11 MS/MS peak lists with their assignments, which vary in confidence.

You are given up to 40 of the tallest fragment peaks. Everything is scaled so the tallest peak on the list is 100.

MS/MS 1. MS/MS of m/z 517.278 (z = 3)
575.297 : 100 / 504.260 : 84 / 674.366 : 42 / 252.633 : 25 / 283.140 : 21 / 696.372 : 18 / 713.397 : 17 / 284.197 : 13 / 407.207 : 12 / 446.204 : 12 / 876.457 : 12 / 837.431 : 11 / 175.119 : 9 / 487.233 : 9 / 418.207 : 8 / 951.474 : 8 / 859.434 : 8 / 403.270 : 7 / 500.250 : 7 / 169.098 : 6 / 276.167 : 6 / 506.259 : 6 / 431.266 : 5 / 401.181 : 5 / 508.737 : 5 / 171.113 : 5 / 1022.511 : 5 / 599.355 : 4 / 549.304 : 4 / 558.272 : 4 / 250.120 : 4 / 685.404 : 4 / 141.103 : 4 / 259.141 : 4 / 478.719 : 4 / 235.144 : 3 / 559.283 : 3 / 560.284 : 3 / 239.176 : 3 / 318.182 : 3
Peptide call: LGLFPANYVAPMTR
ID confidence: firm
Could also be: none
Order not shown by the fragments: L1-G2
What each peak is:
575.297 : 100 = y5 / 504.260 : 84 = y4 / 674.366 : 42 = y6 / 252.633 : 25 = y4 2+ / 283.140 : 21 = int. PAN / 696.372 : 18 = b7-NH3 / 713.397 : 17 = b7 / 284.197 : 13 = b3 / 407.207 : 12 = y3 / 446.204 : 12 = int. PANY / 876.457 : 12 = b8 / 837.431 : 11 = y7 / 175.119 : 9 = y1 / 487.233 : 9 = y4-NH3 / 418.207 : 8 = unassigned / 951.474 : 8 = y8 / 859.434 : 8 = b8-NH3 / 403.270 : 7 = a4 / 500.250 : 7 = unassigned / 169.098 : 6 = int. PA / 276.167 : 6 = y2 / 506.259 : 6 = unassigned / 431.266 : 5 = b4 / 401.181 : 5 = unassigned / 508.737 : 5 = unassigned / 171.113 : 5 = b2 / 1022.511 : 5 = y9 / 599.355 : 4 = b6 / 549.304 : 4 = unassigned / 558.272 : 4 = y5-NH3 / 250.120 : 4 = unassigned / 685.404 : 4 = a7 / 141.103 : 4 = int. PA-CO / 259.141 : 4 = y2-NH3 / 478.719 : 4 = unassigned / 235.144 : 3 = unassigned / 559.283 : 3 = unassigned / 560.284 : 3 = y10 2+ / 239.176 : 3 = unassigned / 318.182 : 3 = int. GLF

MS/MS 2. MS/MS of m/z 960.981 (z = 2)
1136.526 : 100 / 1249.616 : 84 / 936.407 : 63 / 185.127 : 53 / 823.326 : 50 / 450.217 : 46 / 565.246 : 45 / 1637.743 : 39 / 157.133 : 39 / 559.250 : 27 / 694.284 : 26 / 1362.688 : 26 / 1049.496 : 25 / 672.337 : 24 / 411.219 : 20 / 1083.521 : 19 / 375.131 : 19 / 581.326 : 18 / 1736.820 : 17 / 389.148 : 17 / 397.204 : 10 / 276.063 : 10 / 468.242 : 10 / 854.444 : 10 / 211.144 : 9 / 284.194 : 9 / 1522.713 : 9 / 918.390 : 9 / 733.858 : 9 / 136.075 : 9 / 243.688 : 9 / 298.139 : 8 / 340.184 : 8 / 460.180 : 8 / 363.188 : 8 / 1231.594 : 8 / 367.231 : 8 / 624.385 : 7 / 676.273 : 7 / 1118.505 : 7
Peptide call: AIVDC(+57.02)IISIIEEN(+0.98)SESK
ID confidence: firm
Could also be: none
Order not shown by the fragments: A1-I2, E15-K17
What each peak is:
1136.526 : 100 = y10 / 1249.616 : 84 = y11 / 936.407 : 63 = y8 / 185.127 : 53 = b2 / 823.326 : 50 = y7 / 450.217 : 46 = y4 / 565.246 : 45 = y5 / 1637.743 : 39 = y14 / 157.133 : 39 = a2 / 559.250 : 27 = b5 / 694.284 : 26 = y6 / 1362.688 : 26 = y12 / 1049.496 : 25 = y9 / 672.337 : 24 = b6 / 411.219 : 20 = unassigned / 1083.521 : 19 = unassigned / 375.131 : 19 = int. VDC(+57.02) / 581.326 : 18 = unassigned / 1736.820 : 17 = y15 / 389.148 : 17 = int. DC(+57.02)I / 397.204 : 10 = unassigned / 276.063 : 10 = int. DC(+57.02) / 468.242 : 10 = unassigned / 854.444 : 10 = b8-H2O / 211.144 : 9 = unassigned / 284.194 : 9 = b3 / 1522.713 : 9 = y13 / 918.390 : 9 = y8-H2O / 733.858 : 9 = unassigned / 136.075 : 9 = unassigned / 243.688 : 9 = unassigned / 298.139 : 8 = unassigned / 340.184 : 8 = unassigned / 460.180 : 8 = unassigned / 363.188 : 8 = y3 / 1231.594 : 8 = y11-H2O / 367.231 : 8 = unassigned / 624.385 : 7 = unassigned / 676.273 : 7 = y6-H2O / 1118.505 : 7 = y10-H2O

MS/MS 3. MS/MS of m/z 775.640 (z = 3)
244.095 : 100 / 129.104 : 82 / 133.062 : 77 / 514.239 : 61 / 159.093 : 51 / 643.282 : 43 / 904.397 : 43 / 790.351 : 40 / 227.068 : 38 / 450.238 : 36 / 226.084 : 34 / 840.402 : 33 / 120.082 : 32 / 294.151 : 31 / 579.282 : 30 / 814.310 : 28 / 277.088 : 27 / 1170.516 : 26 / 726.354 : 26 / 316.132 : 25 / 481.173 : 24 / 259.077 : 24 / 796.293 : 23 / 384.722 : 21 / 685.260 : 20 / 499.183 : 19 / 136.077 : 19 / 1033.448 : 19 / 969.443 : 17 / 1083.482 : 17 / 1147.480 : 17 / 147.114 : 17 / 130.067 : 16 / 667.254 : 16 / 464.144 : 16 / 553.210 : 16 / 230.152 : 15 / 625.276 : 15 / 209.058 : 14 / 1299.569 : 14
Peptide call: DQNGTWEMESNENFEGYM(+15.99)K
ID confidence: good
Could also be: none
Order not shown by the fragments: D1-Q2, N3-S10, G16-Y17
What each peak is:
244.095 : 100 = b2 / 129.104 : 82 = y1-H2O / 133.062 : 77 = unassigned / 514.239 : 61 = y4 / 159.093 : 51 = imm. W / 643.282 : 43 = y5 / 904.397 : 43 = y7 / 790.351 : 40 = y6 / 227.068 : 38 = b2-NH3 / 450.238 : 36 = y4-CH4SO / 226.084 : 34 = b2-H2O / 840.402 : 33 = y7-CH4SO / 120.082 : 32 = imm. F / 294.151 : 31 = y2 / 579.282 : 30 = y5-CH4SO / 814.310 : 28 = b7-NH3 / 277.088 : 27 = unassigned / 1170.516 : 26 = y10-CH4SO / 726.354 : 26 = y6-CH4SO / 316.132 : 25 = int. WE / 481.173 : 24 = unassigned / 259.077 : 24 = unassigned / 796.293 : 23 = unassigned / 384.722 : 21 = unassigned / 685.260 : 20 = b6-NH3 / 499.183 : 19 = b5-NH3 / 136.077 : 19 = imm. Y / 1033.448 : 19 = y8 / 969.443 : 17 = y8-CH4SO / 1083.482 : 17 = y9-CH4SO / 1147.480 : 17 = y9 / 147.114 : 17 = y1 / 130.067 : 16 = unassigned / 667.254 : 16 = unassigned / 464.144 : 16 = unassigned / 553.210 : 16 = unassigned / 230.152 : 15 = y2-CH4SO / 625.276 : 15 = y5-H2O / 209.058 : 14 = unassigned / 1299.569 : 14 = y11-CH4SO

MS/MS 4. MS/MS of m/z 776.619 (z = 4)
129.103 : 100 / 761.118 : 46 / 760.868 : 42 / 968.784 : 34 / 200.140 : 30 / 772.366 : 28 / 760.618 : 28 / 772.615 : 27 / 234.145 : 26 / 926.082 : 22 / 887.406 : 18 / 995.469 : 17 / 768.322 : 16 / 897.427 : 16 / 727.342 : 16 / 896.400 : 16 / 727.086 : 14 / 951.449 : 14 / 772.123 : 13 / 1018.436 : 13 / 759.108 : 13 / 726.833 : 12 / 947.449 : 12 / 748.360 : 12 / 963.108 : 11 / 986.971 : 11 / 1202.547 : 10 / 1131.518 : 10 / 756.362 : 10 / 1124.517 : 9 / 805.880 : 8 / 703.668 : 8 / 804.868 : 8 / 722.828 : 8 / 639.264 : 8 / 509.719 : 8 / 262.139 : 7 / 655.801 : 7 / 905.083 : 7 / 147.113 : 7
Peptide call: AKKDDTDDEIAKYDGKWEVEEM(+15.99)KESK
ID confidence: firm
Could also be: none
Order not shown by the fragments: A1-K2, D4-E9, G15-K16, E20-E24
What each peak is:
129.103 : 100 = y1-H2O / 761.118 : 46 = prec-CH4SO 4+ iso2 / 760.868 : 42 = prec-CH4SO 4+ iso1 / 968.784 : 34 = y24 3+ / 200.140 : 30 = b2 / 772.366 : 28 = prec-NH3 4+ / 760.618 : 28 = prec-CH4SO 4+ / 772.615 : 27 = prec-NH3 4+ iso1 / 234.145 : 26 = y2 / 926.082 : 22 = y23 3+ / 887.406 : 18 = y14 2+ / 995.469 : 17 = y8 / 768.322 : 16 = unassigned / 897.427 : 16 = b16 2+ / 727.342 : 16 = y24 4+ iso2 / 896.400 : 16 = y7 / 727.086 : 14 = y24 4+ iso1 / 951.449 : 14 = y15 2+ / 772.123 : 13 = prec-H2O 4+ / 1018.436 : 13 = b9 / 759.108 : 13 = unassigned / 726.833 : 12 = y24 4+ / 947.449 : 12 = unassigned / 748.360 : 12 = y12 2+ / 963.108 : 11 = unassigned / 986.971 : 11 = y16 2+ / 1202.547 : 10 = b11 / 1131.518 : 10 = b10 / 756.362 : 10 = b7-H2O / 1124.517 : 9 = y9 / 805.880 : 8 = y13 2+ / 703.668 : 8 = b18 3+ / 804.868 : 8 = b14 2+ / 722.828 : 8 = unassigned / 639.264 : 8 = unassigned / 509.719 : 8 = b9 2+ / 262.139 : 7 = unassigned / 655.801 : 7 = y10 2+ / 905.083 : 7 = unassigned / 147.113 : 7 = y1

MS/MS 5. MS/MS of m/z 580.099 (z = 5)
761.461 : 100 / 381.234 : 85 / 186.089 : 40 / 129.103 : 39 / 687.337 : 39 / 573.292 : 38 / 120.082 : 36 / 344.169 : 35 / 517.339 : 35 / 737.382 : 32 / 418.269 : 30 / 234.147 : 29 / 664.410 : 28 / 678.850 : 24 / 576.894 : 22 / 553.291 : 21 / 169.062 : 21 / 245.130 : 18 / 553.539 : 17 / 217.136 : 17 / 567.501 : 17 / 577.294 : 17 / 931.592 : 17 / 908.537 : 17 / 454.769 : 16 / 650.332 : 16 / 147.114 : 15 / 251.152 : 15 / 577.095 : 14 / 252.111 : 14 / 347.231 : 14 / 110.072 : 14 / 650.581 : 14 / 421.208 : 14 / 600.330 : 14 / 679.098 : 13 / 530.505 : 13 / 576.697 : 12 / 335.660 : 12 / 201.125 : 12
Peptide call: GQLHHNPGEETRLEM(+15.99)DKFPFVALSK
ID confidence: firm
Could also be: none
Order not shown by the fragments: G1-Q2, L3-H5, P7-G8, E9-K17
What each peak is:
761.461 : 100 = y7 / 381.234 : 85 = y7 2+ / 186.089 : 40 = b2 / 129.103 : 39 = y1-H2O / 687.337 : 39 = b6 / 573.292 : 38 = b5 / 120.082 : 36 = imm. F / 344.169 : 35 = b6 2+ / 517.339 : 35 = y5 / 737.382 : 32 = y19 3+ / 418.269 : 30 = y4 / 234.147 : 29 = y2 / 664.410 : 28 = y6 / 678.850 : 24 = unassigned / 576.894 : 22 = prec-NH3 5+ iso1 / 553.291 : 21 = unassigned / 169.062 : 21 = b2-NH3 / 245.130 : 18 = int. FP / 553.539 : 17 = unassigned / 217.136 : 17 = int. FP-CO / 567.501 : 17 = unassigned / 577.294 : 17 = prec-NH3 5+ iso3 / 931.592 : 17 = unassigned / 908.537 : 17 = y8 / 454.769 : 16 = y8 2+ / 650.332 : 16 = unassigned / 147.114 : 15 = y1 / 251.152 : 15 = int. LH / 577.095 : 14 = prec-NH3 5+ iso2 / 252.111 : 14 = int. HN / 347.231 : 14 = y3 / 110.072 : 14 = imm. H / 650.581 : 14 = unassigned / 421.208 : 14 = b8 2+ / 600.330 : 14 = unassigned / 679.098 : 13 = unassigned / 530.505 : 13 = unassigned / 576.697 : 12 = prec-NH3 5+ / 335.660 : 12 = b6-NH3 2+ / 201.125 : 12 = y4-NH3 2+

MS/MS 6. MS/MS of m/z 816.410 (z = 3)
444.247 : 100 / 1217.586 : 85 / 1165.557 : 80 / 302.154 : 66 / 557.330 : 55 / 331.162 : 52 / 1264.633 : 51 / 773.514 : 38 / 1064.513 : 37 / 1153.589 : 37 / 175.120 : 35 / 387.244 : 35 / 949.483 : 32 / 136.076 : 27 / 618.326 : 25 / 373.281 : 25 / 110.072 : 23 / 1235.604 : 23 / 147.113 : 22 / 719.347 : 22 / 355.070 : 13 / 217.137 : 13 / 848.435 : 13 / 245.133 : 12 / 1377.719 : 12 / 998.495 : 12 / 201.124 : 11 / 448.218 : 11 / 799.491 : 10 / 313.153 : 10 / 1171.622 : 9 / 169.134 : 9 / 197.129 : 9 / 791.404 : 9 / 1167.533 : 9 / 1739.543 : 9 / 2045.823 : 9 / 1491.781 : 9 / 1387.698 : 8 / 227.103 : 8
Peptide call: RSAQFEHTLLVTDTGC(+57.02)EILTR
ID confidence: good
Could also be: none
Order not shown by the fragments: R1-E6, H7-L9, C16-T20
What each peak is:
444.247 : 100 = unassigned / 1217.586 : 85 = unassigned / 1165.557 : 80 = y10 / 302.154 : 66 = unassigned / 557.330 : 55 = unassigned / 331.162 : 52 = unassigned / 1264.633 : 51 = y11 / 773.514 : 38 = unassigned / 1064.513 : 37 = y9 / 1153.589 : 37 = unassigned / 175.120 : 35 = y1 / 387.244 : 35 = unassigned / 949.483 : 32 = y8 / 136.076 : 27 = unassigned / 618.326 : 25 = unassigned / 373.281 : 25 = unassigned / 110.072 : 23 = imm. H / 1235.604 : 23 = unassigned / 147.113 : 22 = unassigned / 719.347 : 22 = b6 / 355.070 : 13 = unassigned / 217.137 : 13 = unassigned / 848.435 : 13 = y7 / 245.133 : 12 = unassigned / 1377.719 : 12 = y12 / 998.495 : 12 = unassigned / 201.124 : 11 = unassigned / 448.218 : 11 = unassigned / 799.491 : 10 = unassigned / 313.153 : 10 = unassigned / 1171.622 : 9 = unassigned / 169.134 : 9 = unassigned / 197.129 : 9 = unassigned / 791.404 : 9 = y6 / 1167.533 : 9 = unassigned / 1739.543 : 9 = unassigned / 2045.823 : 9 = unassigned / 1491.781 : 9 = unassigned / 1387.698 : 8 = unassigned / 227.103 : 8 = unassigned

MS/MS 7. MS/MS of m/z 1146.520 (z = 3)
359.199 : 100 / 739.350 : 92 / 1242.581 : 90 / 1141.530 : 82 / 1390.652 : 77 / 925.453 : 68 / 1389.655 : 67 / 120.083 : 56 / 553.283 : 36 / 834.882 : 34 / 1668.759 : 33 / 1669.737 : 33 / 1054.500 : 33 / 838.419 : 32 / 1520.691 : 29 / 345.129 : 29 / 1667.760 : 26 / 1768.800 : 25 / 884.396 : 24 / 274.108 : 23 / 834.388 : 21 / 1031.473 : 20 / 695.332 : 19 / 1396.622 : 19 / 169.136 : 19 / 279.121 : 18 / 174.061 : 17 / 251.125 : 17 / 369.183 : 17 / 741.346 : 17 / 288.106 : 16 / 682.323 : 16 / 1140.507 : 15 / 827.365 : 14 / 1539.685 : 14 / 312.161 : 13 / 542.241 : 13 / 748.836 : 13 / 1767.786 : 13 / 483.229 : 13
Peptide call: (+43.01)-NGQLN(+0.98)GFHEAFIEEGTFLFTSESVGEGHPDK
ID confidence: tentative
Could also be: (+43.01)-N(+0.98)GQLNGFHEAFIEEGTFLFTSESVGEGHPDK, speculative; (+43.01)-NGQ(+0.98)LNGFHEAFIEEGTFLFTSESVGEGHPDK, speculative; (+43.01)-NGQLNGFHEAFIEEGTFLFTSESVGEGHPDK via the M+1 peak, speculative
What each peak is (best match):
359.199 : 100 = y3 / 739.350 : 92 = y7 / 1242.581 : 90 = y12 / 1141.530 : 82 = y11 / 1390.652 : 77 = y13 iso1 / 925.453 : 68 = y9 / 1389.655 : 67 = y13 / 120.083 : 56 = imm. F / 553.283 : 36 = y5 / 834.882 : 34 = unassigned / 1668.759 : 33 = unassigned / 1669.737 : 33 = unassigned / 1054.500 : 33 = y10 / 838.419 : 32 = y8 / 1520.691 : 29 = unassigned / 345.129 : 29 = unassigned / 1667.760 : 26 = unassigned / 1768.800 : 25 = unassigned / 884.396 : 24 = unassigned / 274.108 : 23 = unassigned / 834.388 : 21 = unassigned / 1031.473 : 20 = unassigned / 695.332 : 19 = y13 2+ / 1396.622 : 19 = unassigned / 169.136 : 19 = unassigned / 279.121 : 18 = unassigned / 174.061 : 17 = unassigned / 251.125 : 17 = unassigned / 369.183 : 17 = unassigned / 741.346 : 17 = unassigned / 288.106 : 16 = unassigned / 682.323 : 16 = y6 / 1140.507 : 15 = unassigned / 827.365 : 14 = unassigned / 1539.685 : 14 = unassigned / 312.161 : 13 = unassigned / 542.241 : 13 = unassigned / 748.836 : 13 = unassigned / 1767.786 : 13 = unassigned / 483.229 : 13 = unassigned

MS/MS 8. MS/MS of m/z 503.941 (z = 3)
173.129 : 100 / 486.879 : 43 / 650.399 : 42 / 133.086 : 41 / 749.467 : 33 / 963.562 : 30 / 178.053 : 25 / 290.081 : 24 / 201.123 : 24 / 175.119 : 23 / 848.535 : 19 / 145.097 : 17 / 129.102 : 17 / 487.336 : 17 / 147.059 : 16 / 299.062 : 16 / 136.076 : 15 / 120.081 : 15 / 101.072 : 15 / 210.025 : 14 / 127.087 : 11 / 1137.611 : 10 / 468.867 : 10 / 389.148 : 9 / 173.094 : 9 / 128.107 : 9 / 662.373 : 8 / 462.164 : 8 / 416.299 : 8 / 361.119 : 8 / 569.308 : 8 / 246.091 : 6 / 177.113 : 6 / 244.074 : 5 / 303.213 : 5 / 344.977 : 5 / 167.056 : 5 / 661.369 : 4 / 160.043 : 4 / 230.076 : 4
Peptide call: (+43.01)-TVTAMDVVYALKR
ID confidence: firm
Could also be: none
Order not shown by the fragments: T1-M5
What each peak is:
173.129 : 100 = unassigned / 486.879 : 43 = unassigned / 650.399 : 42 = y5 / 133.086 : 41 = unassigned / 749.467 : 33 = y6 / 963.562 : 30 = y8 / 178.053 : 25 = unassigned / 290.081 : 24 = unassigned / 201.123 : 24 = unassigned / 175.119 : 23 = y1 / 848.535 : 19 = y7 / 145.097 : 17 = unassigned / 129.102 : 17 = unassigned / 487.336 : 17 = y4 / 147.059 : 16 = unassigned / 299.062 : 16 = unassigned / 136.076 : 15 = imm. Y / 120.081 : 15 = unassigned / 101.072 : 15 = unassigned / 210.025 : 14 = unassigned / 127.087 : 11 = unassigned / 1137.611 : 10 = unassigned / 468.867 : 10 = unassigned / 389.148 : 9 = unassigned / 173.094 : 9 = unassigned / 128.107 : 9 = unassigned / 662.373 : 8 = unassigned / 462.164 : 8 = unassigned / 416.299 : 8 = y3 / 361.119 : 8 = unassigned / 569.308 : 8 = unassigned / 246.091 : 6 = unassigned / 177.113 : 6 = unassigned / 244.074 : 5 = unassigned / 303.213 : 5 = y2 / 344.977 : 5 = unassigned / 167.056 : 5 = unassigned / 661.369 : 4 = unassigned / 160.043 : 4 = unassigned / 230.076 : 4 = unassigned

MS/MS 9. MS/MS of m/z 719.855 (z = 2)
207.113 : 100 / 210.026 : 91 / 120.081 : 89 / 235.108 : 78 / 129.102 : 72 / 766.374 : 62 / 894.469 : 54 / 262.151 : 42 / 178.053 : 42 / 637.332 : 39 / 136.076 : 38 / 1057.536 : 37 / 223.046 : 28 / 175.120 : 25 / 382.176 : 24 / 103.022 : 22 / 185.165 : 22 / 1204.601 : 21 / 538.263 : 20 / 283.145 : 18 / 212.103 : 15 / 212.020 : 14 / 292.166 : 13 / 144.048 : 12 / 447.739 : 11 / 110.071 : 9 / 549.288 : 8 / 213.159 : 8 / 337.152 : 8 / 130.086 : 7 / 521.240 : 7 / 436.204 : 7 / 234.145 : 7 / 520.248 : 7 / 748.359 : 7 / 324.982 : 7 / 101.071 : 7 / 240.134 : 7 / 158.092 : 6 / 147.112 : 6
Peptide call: SFFYKEVFESR
ID confidence: firm
Could also be: none
Order not shown by the fragments: S1-F2, F8-E9
What each peak is:
207.113 : 100 = a2 / 210.026 : 91 = unassigned / 120.081 : 89 = imm. F / 235.108 : 78 = b2 / 129.102 : 72 = unassigned / 766.374 : 62 = y6 / 894.469 : 54 = y7 / 262.151 : 42 = y2 / 178.053 : 42 = unassigned / 637.332 : 39 = y5 / 136.076 : 38 = imm. Y / 1057.536 : 37 = y8 / 223.046 : 28 = unassigned / 175.120 : 25 = y1 / 382.176 : 24 = b3 / 103.022 : 22 = unassigned / 185.165 : 22 = unassigned / 1204.601 : 21 = y9 / 538.263 : 20 = y4 / 283.145 : 18 = unassigned / 212.103 : 15 = unassigned / 212.020 : 14 = unassigned / 292.166 : 13 = int. YK / 144.048 : 12 = unassigned / 447.739 : 11 = y7 2+ / 110.071 : 9 = unassigned / 549.288 : 8 = unassigned / 213.159 : 8 = unassigned / 337.152 : 8 = unassigned / 130.086 : 7 = unassigned / 521.240 : 7 = y4-NH3 / 436.204 : 7 = unassigned / 234.145 : 7 = unassigned / 520.248 : 7 = y4-H2O / 748.359 : 7 = y6-H2O / 324.982 : 7 = unassigned / 101.071 : 7 = unassigned / 240.134 : 7 = unassigned / 158.092 : 6 = y1-NH3 / 147.112 : 6 = unassigned

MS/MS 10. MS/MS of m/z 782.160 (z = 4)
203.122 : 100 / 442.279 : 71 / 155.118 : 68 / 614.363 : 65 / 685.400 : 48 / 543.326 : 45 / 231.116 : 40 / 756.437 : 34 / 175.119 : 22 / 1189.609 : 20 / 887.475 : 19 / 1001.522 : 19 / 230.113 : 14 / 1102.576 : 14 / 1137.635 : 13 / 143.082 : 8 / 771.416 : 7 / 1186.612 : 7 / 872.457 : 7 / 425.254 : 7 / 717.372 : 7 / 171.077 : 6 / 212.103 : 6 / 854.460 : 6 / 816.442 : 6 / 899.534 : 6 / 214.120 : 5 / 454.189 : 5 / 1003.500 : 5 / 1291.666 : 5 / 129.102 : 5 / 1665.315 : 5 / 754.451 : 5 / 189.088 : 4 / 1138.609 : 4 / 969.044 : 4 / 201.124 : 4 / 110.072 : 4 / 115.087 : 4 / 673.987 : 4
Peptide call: (+42.01)-VMSTQRVANTSTQTMGPRPAAAAAAATPAVR
ID confidence: tentative
Could also be: none
What each peak is:
203.122 : 100 = unassigned / 442.279 : 71 = y4 / 155.118 : 68 = unassigned / 614.363 : 65 = y6 / 685.400 : 48 = y7 / 543.326 : 45 = y5 / 231.116 : 40 = unassigned / 756.437 : 34 = y8 / 175.119 : 22 = y1 / 1189.609 : 20 = unassigned / 887.475 : 19 = unassigned / 1001.522 : 19 = unassigned / 230.113 : 14 = int. TQ / 1102.576 : 14 = unassigned / 1137.635 : 13 = y13 / 143.082 : 8 = int. AA / 771.416 : 7 = unassigned / 1186.612 : 7 = unassigned / 872.457 : 7 = unassigned / 425.254 : 7 = y4-NH3 / 717.372 : 7 = unassigned / 171.077 : 6 = int. ST-H2O / 212.103 : 6 = int. TQ-H2O / 854.460 : 6 = unassigned / 816.442 : 6 = unassigned / 899.534 : 6 = unassigned / 214.120 : 5 = int. AAA / 454.189 : 5 = unassigned / 1003.500 : 5 = unassigned / 1291.666 : 5 = unassigned / 129.102 : 5 = unassigned / 1665.315 : 5 = unassigned / 754.451 : 5 = unassigned / 189.088 : 4 = int. ST / 1138.609 : 4 = unassigned / 969.044 : 4 = unassigned / 201.124 : 4 = unassigned / 110.072 : 4 = unassigned / 115.087 : 4 = int. AA-CO / 673.987 : 4 = unassigned

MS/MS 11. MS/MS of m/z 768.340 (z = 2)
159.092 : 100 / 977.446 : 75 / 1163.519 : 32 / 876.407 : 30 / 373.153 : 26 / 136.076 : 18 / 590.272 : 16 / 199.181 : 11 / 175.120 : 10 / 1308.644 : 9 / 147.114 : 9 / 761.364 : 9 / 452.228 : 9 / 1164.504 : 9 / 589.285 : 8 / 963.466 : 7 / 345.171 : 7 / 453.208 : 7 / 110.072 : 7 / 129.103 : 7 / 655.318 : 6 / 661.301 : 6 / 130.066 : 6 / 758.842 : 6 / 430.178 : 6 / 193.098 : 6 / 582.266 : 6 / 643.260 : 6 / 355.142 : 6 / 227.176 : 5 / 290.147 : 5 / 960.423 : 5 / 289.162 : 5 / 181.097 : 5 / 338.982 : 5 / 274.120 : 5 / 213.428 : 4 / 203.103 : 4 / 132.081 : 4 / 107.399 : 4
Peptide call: ADWWTNTAHYN(+0.98)R
ID confidence: fair
Could also be: ADWWTN(+0.98)TAHYNR, speculative
What each peak is (best match):
159.092 : 100 = imm. W / 977.446 : 75 = y8 / 1163.519 : 32 = y9 / 876.407 : 30 = y7 / 373.153 : 26 = b3 / 136.076 : 18 = imm. Y / 590.272 : 16 = y4 / 199.181 : 11 = unassigned / 175.120 : 10 = y1 / 1308.644 : 9 = unassigned / 147.114 : 9 = unassigned / 761.364 : 9 = unassigned / 452.228 : 9 = unassigned / 1164.504 : 9 = unassigned / 589.285 : 8 = unassigned / 963.466 : 7 = unassigned / 345.171 : 7 = unassigned / 453.208 : 7 = y3 / 110.072 : 7 = imm. H / 129.103 : 7 = unassigned / 655.318 : 6 = unassigned / 661.301 : 6 = y5 / 130.066 : 6 = unassigned / 758.842 : 6 = unassigned / 430.178 : 6 = unassigned / 193.098 : 6 = unassigned / 582.266 : 6 = y9 2+ / 643.260 : 6 = unassigned / 355.142 : 6 = b3-H2O / 227.176 : 5 = unassigned / 290.147 : 5 = y2 / 960.423 : 5 = y8-NH3 / 289.162 : 5 = unassigned / 181.097 : 5 = unassigned / 338.982 : 5 = unassigned / 274.120 : 5 = unassigned / 213.428 : 4 = unassigned / 203.103 : 4 = unassigned / 132.081 : 4 = unassigned / 107.399 : 4 = unassigned

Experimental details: Organism of origin: Homo sapiens. Proteins were proteolysed with trypsin. Frag. method: HCD.